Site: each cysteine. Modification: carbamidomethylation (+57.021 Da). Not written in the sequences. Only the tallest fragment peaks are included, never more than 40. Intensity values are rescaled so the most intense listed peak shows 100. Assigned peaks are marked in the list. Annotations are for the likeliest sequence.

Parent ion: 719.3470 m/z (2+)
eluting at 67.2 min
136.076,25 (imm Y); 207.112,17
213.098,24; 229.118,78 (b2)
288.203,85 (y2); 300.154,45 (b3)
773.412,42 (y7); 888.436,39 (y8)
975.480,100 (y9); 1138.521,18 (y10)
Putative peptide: LDAYSDAAEVDLR (high)
Modified residues: none | Calculated monoisotopic mass: 1436.6783 Da | Precursor error: +0.8 ppm | Explained intensity: 91% | Bonds covered: 6 of 12 | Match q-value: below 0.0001

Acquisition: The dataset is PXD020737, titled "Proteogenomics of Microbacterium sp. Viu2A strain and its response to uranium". Species sampled: Microbacterium sp. Digestion enzyme: trypsin. The instrument was Q Exactive HF.